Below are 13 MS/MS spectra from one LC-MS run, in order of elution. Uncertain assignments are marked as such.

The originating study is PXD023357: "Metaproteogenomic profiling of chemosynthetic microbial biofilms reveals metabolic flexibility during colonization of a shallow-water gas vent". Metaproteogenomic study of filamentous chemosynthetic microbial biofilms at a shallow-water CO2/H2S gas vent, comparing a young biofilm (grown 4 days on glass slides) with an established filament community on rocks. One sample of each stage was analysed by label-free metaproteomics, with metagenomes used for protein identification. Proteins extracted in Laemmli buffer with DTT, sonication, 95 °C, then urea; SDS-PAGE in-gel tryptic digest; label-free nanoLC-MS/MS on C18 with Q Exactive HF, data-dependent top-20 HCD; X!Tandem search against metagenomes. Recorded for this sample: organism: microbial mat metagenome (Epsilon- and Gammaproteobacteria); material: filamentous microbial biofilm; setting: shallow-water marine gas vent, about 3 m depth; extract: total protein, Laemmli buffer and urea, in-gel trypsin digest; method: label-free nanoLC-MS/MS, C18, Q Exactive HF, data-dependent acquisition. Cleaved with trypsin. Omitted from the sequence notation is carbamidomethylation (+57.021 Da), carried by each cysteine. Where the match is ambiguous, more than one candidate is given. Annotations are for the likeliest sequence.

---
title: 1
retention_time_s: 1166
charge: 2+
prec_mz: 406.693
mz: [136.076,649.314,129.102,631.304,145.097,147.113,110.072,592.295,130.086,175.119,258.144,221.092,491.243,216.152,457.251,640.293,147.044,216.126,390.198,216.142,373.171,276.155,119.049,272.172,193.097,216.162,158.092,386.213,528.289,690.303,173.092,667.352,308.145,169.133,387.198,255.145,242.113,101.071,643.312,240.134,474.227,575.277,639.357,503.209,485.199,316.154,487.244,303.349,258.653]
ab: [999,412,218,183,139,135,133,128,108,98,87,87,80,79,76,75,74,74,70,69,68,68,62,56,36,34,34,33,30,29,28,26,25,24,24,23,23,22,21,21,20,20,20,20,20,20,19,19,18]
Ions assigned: [(129.10, "y1-H2O+"), (130.09, "y1-NH3+"), (136.08, "imm. Y"), (147.11, "y1+"), (193.10, "a2+"), (221.09, "b2+"), (258.14, "y2-H2O+"), (276.16, "y2+"), (316.15, "y6-H2O++"), (373.17, "y3-NH3+"), (390.20, "y3+"), (491.24, "y4+"), (592.30, "y5+"), (631.30, "y6-H2O+"), (649.31, "y6+")]
Potential peptides: {"YGTTNEK": "98%"}
Theoretical neutral mass: 811.3712 Da; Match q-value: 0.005

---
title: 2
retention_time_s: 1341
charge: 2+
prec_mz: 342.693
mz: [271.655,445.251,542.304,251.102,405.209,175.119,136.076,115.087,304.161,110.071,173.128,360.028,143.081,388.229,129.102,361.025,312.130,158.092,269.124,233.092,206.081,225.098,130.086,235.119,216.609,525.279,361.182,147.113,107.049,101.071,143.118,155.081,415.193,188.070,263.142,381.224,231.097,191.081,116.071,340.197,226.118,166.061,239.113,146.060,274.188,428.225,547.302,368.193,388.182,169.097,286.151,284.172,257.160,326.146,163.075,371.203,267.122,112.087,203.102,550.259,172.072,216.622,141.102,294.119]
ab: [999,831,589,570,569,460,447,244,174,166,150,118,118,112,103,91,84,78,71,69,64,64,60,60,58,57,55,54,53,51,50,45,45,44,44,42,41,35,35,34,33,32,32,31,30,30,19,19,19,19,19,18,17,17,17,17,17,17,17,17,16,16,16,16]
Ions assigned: [(112.09, "imm. R-NH3"), (115.09, "a2+"), (141.10, "internal AP-CO"), (143.08, "b2+"), (155.08, "internal PG"), (158.09, "y1-NH3+"), (169.10, "internal AP"), (172.07, "internal GN"), (175.12, "y1+"), (226.12, "internal APG"), (257.16, "y2-NH3+"), (263.14, "y5-NH3++"), (269.12, "internal PGN"), (271.66, "y5++"), (274.19, "y2+"), (368.19, "internal PGNV"), (371.20, "y3-NH3+"), (388.23, "y3+"), (428.23, "y4-NH3+"), (445.25, "y4+"), (525.28, "y5-NH3+"), (542.30, "y5+")]
Potential peptides: {"AAPGNVR": "85%"}
Theoretical neutral mass: 683.3715 Da; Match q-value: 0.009

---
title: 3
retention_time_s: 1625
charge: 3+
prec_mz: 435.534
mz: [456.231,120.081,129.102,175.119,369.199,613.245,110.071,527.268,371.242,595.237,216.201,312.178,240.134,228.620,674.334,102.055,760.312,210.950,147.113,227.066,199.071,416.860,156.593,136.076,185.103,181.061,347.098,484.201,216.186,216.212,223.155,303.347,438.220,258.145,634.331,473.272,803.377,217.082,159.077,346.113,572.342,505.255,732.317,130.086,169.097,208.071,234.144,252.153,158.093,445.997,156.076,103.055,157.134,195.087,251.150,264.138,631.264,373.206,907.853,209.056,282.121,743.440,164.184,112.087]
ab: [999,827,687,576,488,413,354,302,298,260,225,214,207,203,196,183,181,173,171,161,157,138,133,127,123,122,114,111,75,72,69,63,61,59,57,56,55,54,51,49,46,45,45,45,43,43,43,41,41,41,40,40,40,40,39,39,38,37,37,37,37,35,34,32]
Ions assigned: nothing assigned
Potential peptides: no peptide assigned

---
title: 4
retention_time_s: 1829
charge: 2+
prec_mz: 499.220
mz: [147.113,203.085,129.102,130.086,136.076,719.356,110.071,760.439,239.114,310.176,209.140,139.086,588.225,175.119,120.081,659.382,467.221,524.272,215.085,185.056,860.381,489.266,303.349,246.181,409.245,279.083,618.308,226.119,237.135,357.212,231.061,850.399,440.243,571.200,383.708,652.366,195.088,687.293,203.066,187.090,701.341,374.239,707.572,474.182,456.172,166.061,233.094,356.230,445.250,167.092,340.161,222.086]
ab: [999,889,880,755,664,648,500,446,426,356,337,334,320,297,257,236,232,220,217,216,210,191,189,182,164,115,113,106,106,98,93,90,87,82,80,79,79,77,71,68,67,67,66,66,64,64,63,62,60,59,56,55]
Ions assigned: [(129.10, "y1-H2O+"), (130.09, "y1-NH3+"), (147.11, "y1+"), (215.09, "b2-CH4SO+"), (246.18, "y2+"), (279.08, "b2+"), (356.23, "y3-H2O+"), (357.21, "y3-NH3+"), (374.24, "y3+"), (467.22, "precursor-CH4SO++"), (474.18, "internal TEDQ"), (489.27, "y4+"), (618.31, "y5+"), (701.34, "y6-H2O+"), (719.36, "y6+"), (850.40, "y7+")]
Potential peptides: {"M[Oxidation]MTEDQVK": "90%", "MM[Oxidation]TEDQVK": "10%"}
Theoretical neutral mass: 996.4256 Da; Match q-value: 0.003

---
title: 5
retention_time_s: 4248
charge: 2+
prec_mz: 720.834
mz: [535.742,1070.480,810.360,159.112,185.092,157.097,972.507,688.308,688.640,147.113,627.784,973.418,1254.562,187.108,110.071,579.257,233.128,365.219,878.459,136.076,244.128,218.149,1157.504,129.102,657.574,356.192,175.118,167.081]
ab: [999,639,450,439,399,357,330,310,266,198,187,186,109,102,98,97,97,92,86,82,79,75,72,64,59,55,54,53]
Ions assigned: nothing assigned
Potential peptides: no peptide assigned

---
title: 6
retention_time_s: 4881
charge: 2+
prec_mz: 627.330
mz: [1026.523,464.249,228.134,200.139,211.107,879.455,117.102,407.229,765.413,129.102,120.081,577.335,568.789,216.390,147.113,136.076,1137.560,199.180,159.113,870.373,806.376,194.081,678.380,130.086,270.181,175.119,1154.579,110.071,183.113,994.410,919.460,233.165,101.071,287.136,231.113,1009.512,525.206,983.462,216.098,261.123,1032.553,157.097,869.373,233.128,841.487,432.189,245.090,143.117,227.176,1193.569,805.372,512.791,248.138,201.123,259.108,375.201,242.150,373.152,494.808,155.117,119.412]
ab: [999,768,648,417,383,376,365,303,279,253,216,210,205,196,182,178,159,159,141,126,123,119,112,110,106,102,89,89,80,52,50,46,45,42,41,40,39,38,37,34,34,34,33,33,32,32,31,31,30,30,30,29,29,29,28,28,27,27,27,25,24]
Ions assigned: [(101.07, "imm. Q"), (120.08, "imm. F"), (129.10, "y1-H2O+"), (130.09, "y1-NH3+"), (136.08, "imm. Y"), (147.11, "y1+"), (200.14, "a2+"), (211.11, "b2-NH3+"), (228.13, "b2+"), (233.13, "internal PY-CO"), (261.12, "internal PY"), (375.20, "b3+"), (407.23, "y3+"), (464.25, "y4+"), (568.79, "y10-H2O++"), (577.34, "y5+"), (678.38, "y6+"), (765.41, "y7+"), (879.46, "y8+"), (1026.52, "y9+"), (1137.56, "y10-NH3+"), (1154.58, "y10+")]
Potential peptides: {"VQFNSTIGPYK": "99%"}
Theoretical neutral mass: 1252.6452 Da; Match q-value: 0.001

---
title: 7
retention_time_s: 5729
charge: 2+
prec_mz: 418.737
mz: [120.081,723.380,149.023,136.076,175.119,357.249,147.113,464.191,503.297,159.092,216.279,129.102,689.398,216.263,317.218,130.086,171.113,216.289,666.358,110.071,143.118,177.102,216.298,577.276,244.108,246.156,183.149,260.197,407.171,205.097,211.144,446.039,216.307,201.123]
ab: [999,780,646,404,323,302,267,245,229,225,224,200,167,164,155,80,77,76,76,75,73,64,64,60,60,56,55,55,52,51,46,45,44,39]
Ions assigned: nothing assigned
Potential peptides: no reliable match

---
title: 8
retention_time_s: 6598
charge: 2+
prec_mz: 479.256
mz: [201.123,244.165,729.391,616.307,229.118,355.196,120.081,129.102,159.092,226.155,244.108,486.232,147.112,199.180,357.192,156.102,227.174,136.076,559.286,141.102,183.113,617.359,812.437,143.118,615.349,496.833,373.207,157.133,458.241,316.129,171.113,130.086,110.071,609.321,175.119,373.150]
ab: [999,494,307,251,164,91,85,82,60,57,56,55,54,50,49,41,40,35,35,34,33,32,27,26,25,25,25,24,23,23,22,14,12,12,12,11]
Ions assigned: [(129.10, "y1-H2O+"), (130.09, "y1-NH3+"), (143.12, "internal LG-CO"), (147.11, "y1+"), (159.09, "imm. W"), (171.11, "internal LG"), (201.12, "a2+"), (226.16, "y2-H2O+"), (229.12, "b2+"), (244.11, "internal GW"), (244.17, "y2+"), (316.13, "internal WE"), (355.20, "y3-H2O+"), (357.19, "internal LGW"), (373.15, "internal GWE"), (373.21, "y3+"), (486.23, "internal LGWE"), (559.29, "y4+"), (616.31, "y5+"), (729.39, "y6+")]
Potential peptides: {"EVLGWEPK": "95%"}
Theoretical neutral mass: 956.4967 Da; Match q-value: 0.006

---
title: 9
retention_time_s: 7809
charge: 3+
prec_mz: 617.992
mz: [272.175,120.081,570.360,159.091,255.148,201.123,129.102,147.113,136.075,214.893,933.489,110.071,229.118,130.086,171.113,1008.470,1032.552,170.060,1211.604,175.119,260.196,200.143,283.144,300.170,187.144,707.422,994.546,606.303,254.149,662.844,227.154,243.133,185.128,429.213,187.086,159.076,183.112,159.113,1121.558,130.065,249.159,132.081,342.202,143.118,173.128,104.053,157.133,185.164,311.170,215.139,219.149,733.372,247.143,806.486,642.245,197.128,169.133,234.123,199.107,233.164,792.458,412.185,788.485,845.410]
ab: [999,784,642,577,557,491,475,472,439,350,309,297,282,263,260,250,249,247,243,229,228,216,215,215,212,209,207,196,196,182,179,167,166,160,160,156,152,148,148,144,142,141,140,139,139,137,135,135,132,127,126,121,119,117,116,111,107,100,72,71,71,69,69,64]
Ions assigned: [(104.05, "imm. M"), (110.07, "imm. H"), (129.10, "y1-H2O+"), (130.09, "y1-NH3+"), (147.11, "y1+"), (159.09, "imm. W"), (260.20, "y2+"), (272.18, "a2+"), (300.17, "b2+"), (311.17, "internal PNV"), (342.20, "internal IEV"), (429.21, "b3+"), (570.36, "y5+"), (606.30, "y11++"), (662.84, "y12++"), (707.42, "y6+"), (806.49, "y7+"), (994.55, "y9+"), (1211.60, "y11+")]
Potential peptides: {"WIEVLGCGMVHPNVLK": "99%"}
Theoretical neutral mass: 1850.9535 Da; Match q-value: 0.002

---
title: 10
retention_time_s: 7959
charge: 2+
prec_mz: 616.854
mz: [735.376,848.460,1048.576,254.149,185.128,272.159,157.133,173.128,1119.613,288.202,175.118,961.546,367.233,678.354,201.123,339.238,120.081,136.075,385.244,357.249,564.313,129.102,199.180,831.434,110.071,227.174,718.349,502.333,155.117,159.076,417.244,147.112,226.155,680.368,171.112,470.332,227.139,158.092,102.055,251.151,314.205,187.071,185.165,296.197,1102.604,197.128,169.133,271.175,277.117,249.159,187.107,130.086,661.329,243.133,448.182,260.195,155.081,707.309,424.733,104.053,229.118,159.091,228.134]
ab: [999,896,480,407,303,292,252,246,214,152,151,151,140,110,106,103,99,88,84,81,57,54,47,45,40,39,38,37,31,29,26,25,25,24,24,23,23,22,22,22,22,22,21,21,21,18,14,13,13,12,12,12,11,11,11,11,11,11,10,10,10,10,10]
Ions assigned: [(102.06, "imm. E"), (120.08, "imm. F"), (157.13, "a2+"), (158.09, "y1-NH3+"), (159.08, "internal AS"), (171.11, "internal IG"), (173.13, "internal SI-CO"), (175.12, "y1+"), (185.13, "b2+"), (199.18, "internal II-CO"), (201.12, "internal SI"), (227.17, "internal II"), (243.13, "internal EL"), (254.15, "b3-H2O+"), (271.18, "y2-NH3+"), (272.16, "b3+"), (277.12, "internal FE"), (288.20, "y2+"), (296.20, "internal SII-H2O"), (314.21, "internal SII"), (357.25, "a4+"), (367.23, "b4-H2O+"), (385.24, "b4+"), (417.24, "y3+"), (424.73, "y7++"), (448.18, "internal GNFE"), (564.31, "y4+"), (661.33, "y5-NH3+"), (678.35, "y5+"), (718.35, "y6-NH3+"), (735.38, "y6+"), (831.43, "y7-NH3+"), (848.46, "y7+"), (961.55, "y8+"), (1048.58, "y9+"), (1119.61, "y10+")]
Potential peptides: {"IASIIGNFELR": "99%"}
Theoretical neutral mass: 1231.6925 Da; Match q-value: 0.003

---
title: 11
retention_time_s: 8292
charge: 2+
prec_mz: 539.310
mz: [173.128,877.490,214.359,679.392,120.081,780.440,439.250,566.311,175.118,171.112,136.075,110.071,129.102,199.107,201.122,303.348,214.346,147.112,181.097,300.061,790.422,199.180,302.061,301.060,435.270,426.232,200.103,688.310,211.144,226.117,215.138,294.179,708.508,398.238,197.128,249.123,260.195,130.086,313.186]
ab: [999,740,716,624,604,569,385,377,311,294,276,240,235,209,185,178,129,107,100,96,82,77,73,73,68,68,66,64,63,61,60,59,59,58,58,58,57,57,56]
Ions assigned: [(120.08, "imm. F"), (171.11, "internal PT-CO"), (173.13, "a2+"), (175.12, "y1+"), (181.10, "internal PT-H2O"), (197.13, "internal TL-H2O"), (199.11, "internal PT"), (201.12, "b2+"), (211.14, "internal IP"), (215.14, "internal TL"), (435.27, "y3+"), (439.25, "y7++"), (566.31, "y4+"), (679.39, "y5+"), (780.44, "y6+"), (877.49, "y7+")]
Potential peptides: {"SIPTLMIFR": "95%"}
Theoretical neutral mass: 1076.6052 Da; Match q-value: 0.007

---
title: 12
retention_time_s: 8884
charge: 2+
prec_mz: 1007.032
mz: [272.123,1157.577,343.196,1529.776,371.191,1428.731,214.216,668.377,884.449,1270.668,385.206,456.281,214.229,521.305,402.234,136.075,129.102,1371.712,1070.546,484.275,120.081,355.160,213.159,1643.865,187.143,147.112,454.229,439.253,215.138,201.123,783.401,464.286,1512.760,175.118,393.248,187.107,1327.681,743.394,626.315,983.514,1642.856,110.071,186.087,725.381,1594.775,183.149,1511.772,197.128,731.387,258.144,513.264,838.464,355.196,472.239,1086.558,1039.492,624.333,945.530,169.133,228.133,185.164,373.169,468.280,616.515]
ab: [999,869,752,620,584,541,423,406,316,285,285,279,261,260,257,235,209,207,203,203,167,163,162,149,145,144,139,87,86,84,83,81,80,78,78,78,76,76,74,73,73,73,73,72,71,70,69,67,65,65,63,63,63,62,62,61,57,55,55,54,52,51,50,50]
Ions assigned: [(120.08, "imm. F"), (129.10, "a2+"), (147.11, "y1+"), (258.14, "internal GTV"), (272.12, "b3+"), (385.21, "b4+"), (393.25, "y3+"), (464.29, "y4+"), (521.31, "y5+"), (668.38, "y6+"), (783.40, "y7+"), (838.46, "b9-H2O+"), (884.45, "y8+"), (983.51, "y9+"), (1070.55, "y10+"), (1157.58, "y11+")]
Potential peptides: {"VGDIITGTVSSVTDFGAFVK": "99%"}
Theoretical neutral mass: 2012.0466 Da; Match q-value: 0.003

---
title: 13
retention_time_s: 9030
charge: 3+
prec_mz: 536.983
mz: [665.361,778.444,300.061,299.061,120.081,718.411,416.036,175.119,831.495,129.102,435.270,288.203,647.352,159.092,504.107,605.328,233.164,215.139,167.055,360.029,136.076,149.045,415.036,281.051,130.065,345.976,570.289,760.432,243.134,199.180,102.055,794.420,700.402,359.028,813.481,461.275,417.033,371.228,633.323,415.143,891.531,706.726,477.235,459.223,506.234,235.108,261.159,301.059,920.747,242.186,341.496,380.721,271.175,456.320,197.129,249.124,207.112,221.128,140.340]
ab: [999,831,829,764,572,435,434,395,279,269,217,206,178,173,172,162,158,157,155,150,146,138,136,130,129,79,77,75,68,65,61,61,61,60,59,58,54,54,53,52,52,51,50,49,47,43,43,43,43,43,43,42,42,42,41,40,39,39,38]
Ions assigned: [(102.06, "imm. E"), (120.08, "imm. F"), (175.12, "y1+"), (215.14, "internal EL-CO"), (221.13, "internal TF-CO"), (233.16, "internal FI-CO"), (243.13, "internal EL"), (249.12, "internal TF"), (261.16, "internal FI"), (271.18, "y2-NH3+"), (288.20, "y2+"), (371.23, "internal KEL"), (380.72, "y6-H2O++"), (435.27, "y3+"), (605.33, "b5+"), (647.35, "y5-H2O+"), (665.36, "y5+"), (700.40, "b6-H2O+"), (718.41, "b6+"), (760.43, "y6-H2O+"), (778.44, "y6+"), (813.48, "b7-H2O+"), (831.50, "b7+"), (891.53, "y7+")]
Potential peptides: {"FKELSLILETFIR": "98%"}
Theoretical neutral mass: 1607.9287 Da; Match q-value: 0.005